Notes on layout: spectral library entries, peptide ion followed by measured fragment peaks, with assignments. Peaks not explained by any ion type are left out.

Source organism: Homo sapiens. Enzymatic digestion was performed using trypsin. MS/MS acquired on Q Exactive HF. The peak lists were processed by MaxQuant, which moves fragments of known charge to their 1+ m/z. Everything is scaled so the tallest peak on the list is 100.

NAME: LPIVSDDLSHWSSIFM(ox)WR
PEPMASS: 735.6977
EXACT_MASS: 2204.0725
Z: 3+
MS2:
159.092  17 [W immonium], 175.118  18 [y1], 183.149  93 [a2]
211.144  76 [b2], 310.211  9 [int. PIV], 318.092  16 [int. SDD]
324.229  7 [b3], 361.196  7 [y2], 417.159  8 [int. VSDD]
431.177  8 [int. SDDL], 444.236  5 [y3-CH4SO], 508.230  5 [y3]
591.301  8 [y4-CH4SO], 601.299  7 [y9-CH4SO++], 633.291  8 [y9++]
855.423  8 [y6], 942.447  46 [y7], 1064.535  100 [y8-CH4SO]
1128.519  23 [y8], 1201.582  17 [y9-CH4SO], 1265.591  10 [y9]
1817.851  32 [y15-CH4SO], 1881.847  29 [y15]
$$$$
Conf.: 0.99